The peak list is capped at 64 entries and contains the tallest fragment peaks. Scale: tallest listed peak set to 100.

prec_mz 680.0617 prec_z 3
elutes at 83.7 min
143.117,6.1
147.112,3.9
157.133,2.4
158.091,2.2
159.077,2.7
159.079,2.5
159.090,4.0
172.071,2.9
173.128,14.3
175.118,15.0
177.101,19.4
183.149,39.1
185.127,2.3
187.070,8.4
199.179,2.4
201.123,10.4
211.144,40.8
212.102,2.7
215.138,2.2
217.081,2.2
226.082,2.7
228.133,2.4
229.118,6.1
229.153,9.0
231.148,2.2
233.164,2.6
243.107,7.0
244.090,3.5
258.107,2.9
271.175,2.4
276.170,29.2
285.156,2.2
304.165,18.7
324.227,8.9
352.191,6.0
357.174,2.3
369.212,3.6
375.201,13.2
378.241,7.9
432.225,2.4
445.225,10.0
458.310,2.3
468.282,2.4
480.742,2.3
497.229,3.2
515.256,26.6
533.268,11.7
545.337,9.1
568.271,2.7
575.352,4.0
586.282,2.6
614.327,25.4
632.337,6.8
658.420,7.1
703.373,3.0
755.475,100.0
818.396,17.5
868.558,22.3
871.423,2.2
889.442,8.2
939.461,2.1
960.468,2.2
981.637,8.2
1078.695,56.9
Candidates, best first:
1. (+57.02)-FVAGTVADAAPILPISAVLR (fair)
Observed mass: 2037.163 Da
Ion assignments: y1 +R (175.118), y4 +AVL (458.310), y5 +S (545.337), y6 +I (658.420), y7 +P (755.475), y7++ (378.241), y8 +L (868.558), y9 +I (981.637), y10 +P (1078.695), b2 +(+57.02)-FV (304.165), b3 +A (375.201), b4 +G (432.225), b5 +T (533.268), b6 +V (632.337), b7 +A (703.373), b8 +D (818.396), b9 +A (889.442), b10 +A (960.468), y1-NH3 (158.091), y2-NH3 (271.175), b5-H2O (515.256), b6-H2O (614.327), b9-H2O (871.423), a1 (177.101), a2 (276.170), int GT (159.077), int TV-CO (173.128), int PI-CO (183.149), int AD (187.070), int TV (201.123), int PI (211.144), int VAG (228.133), int ADA (258.107), int PIL (324.227), int VADA (357.174), int PISA (369.212), int PISAV (468.282)

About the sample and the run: This one is from Phaeodactylum tricornutum. Conditions of this sample: material: cells. Peptides were produced with trypsin as the protease. Instrument used: Q Exactive Plus.